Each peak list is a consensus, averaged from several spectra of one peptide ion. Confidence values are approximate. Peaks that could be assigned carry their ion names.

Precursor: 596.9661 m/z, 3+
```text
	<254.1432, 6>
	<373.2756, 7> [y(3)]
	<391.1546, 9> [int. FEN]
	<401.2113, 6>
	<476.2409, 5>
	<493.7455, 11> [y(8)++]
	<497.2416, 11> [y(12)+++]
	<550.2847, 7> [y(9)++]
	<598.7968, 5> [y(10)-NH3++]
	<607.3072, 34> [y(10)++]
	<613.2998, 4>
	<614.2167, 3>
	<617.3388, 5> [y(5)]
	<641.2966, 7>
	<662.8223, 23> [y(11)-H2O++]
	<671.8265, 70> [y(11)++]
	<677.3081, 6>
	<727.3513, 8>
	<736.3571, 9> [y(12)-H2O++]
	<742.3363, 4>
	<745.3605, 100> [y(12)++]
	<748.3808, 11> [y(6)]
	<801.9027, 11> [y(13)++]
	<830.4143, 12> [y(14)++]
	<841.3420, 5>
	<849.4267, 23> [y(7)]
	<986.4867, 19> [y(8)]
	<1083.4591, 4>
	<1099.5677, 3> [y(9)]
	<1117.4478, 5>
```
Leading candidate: EGIFENIHTMEDLLK - 99%
PTMs: none; Explained intensity: 85%; Order not shown by the fragments: E11-D12, L13-K15

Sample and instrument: Sample: Zea mays. Fragmentation = CID.